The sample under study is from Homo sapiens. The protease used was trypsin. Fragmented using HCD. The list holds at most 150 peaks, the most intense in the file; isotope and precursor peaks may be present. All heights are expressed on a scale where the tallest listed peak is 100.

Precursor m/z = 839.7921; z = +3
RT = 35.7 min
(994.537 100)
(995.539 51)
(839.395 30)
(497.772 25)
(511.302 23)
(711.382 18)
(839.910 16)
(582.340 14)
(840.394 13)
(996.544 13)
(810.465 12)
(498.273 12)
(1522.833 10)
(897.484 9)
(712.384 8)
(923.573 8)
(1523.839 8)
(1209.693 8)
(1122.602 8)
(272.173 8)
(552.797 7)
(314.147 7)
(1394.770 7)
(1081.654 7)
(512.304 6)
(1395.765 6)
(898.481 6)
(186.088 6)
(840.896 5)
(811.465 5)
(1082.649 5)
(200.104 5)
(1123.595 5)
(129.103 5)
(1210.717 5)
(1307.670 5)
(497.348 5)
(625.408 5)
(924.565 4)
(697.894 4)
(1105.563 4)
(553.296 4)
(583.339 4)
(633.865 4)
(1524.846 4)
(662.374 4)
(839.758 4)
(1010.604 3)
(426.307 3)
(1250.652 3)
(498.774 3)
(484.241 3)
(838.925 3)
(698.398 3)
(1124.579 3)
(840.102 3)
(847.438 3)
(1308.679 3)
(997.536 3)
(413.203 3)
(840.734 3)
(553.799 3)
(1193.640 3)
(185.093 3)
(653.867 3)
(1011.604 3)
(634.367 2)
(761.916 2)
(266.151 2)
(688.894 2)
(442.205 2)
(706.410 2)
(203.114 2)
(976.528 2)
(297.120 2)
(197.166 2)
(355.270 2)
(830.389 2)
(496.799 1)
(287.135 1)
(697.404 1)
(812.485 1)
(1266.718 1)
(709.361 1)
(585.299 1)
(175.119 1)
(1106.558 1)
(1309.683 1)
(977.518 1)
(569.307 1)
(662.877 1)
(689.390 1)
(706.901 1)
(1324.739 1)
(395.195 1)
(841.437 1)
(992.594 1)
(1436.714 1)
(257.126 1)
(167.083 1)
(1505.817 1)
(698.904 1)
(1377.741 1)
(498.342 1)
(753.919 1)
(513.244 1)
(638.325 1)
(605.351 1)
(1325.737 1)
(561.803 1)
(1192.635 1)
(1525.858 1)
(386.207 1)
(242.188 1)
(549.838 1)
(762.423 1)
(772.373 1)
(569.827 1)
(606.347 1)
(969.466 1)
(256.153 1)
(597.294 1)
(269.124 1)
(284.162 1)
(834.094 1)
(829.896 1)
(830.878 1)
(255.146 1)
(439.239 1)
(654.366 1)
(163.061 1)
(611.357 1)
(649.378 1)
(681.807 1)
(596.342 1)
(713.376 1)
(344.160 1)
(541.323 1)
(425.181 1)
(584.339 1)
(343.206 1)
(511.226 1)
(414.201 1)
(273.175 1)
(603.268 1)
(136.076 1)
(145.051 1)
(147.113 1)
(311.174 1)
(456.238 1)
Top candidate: KILAAQGQLSAQGGAQPSVEAPAAPR selected as M+1 (0.90)
Formula: C108H182N34O35
Theoretical neutral mass: 2515.3507 Da
Intensity explained: 75%
Bonds covered: 20 of 25
From protein: Mitochondrial glutamate carrier 1 (SLC25A22, Q9H936)
Position in protein: 142-167
Assigned peaks: 167.083: int PS-H2O, 175.119: y(1), 185.093: int PS, 186.088: int QG, 200.104: int AQ, 242.188: b(2), 255.146: y(2)-NH3, 256.153: y(5)++, 257.126: int AQG, 266.151: int PSV-H2O, 269.124: int SAQ-H2O, 272.173: y(2), 273.175: y(2) isotope, 284.162: int PSV, 287.135: int SAQ, 311.174: int APAA, 314.147: int QGQ, 343.206: y(3), 344.160: int SAQG, 355.270: b(3), 386.207: int GQLS, 413.203: int PSVE, 426.307: b(4), 484.241: int PSVEA, 496.799: b(10)-H2O++, 497.348: b(5), 497.772: y(10)++, 498.273: y(10)++ isotope, 498.774: y(10)++ 2nd isotope, 511.302: y(5), 512.304: y(5) isotope, 541.323: b(11)++, 552.797: y(11)-H2O++, 553.296: y(11)-H2O++ isotope, 553.799: y(11)-H2O++ 2nd isotope, 561.803: y(11)++, 582.340: y(6), 583.339: y(6) isotope, 584.339: y(6) 2nd isotope, 596.342: b(12)-H2O++, 605.351: b(12)++, 625.408: b(6), 633.865: b(13)++, 634.367: b(13)++ isotope, 653.867: b(14)-NH3++, 654.366: b(14)-NH3++ isotope, 662.374: b(14)++, 662.877: b(14)++ isotope, 688.894: b(15)-H2O++, 689.390: b(15)-H2O++ isotope, 697.894: b(15)++, 698.398: b(15)++ isotope, 698.904: b(15)++ 2nd isotope, 709.361: y(15)-H2O++, 711.382: y(7), 712.384: y(7) isotope, 761.916: b(16)++, 762.423: b(16)++ isotope, 897.484: y(9), 898.481: y(9) isotope, 923.573: b(9), 976.528: y(10)-H2O, 977.518: y(10)-NH3, 992.594: b(10)-H2O, 994.537: y(10), 995.539: y(10) isotope, 996.544: y(10) 2nd isotope, 1010.604: b(10), 1011.604: b(10) isotope, 1081.654: b(11), 1082.649: b(11) isotope, 1105.563: y(11)-NH3, 1106.558: y(11)-NH3 isotope, 1122.602: y(11), 1193.640: y(12), 1209.693: b(12), 1250.652: y(13), 1266.718: b(13), 1307.670: y(14), 1308.679: y(14) isotope, 1309.683: y(14) 2nd isotope, 1377.741: b(15)-NH3, 1394.770: b(15), 1395.765: b(15) isotope, 1505.817: b(16)-NH3, 1522.833: b(16), 1523.839: b(16) isotope, 1524.846: b(16) 2nd isotope, 1525.858: b(16) 3rd isotope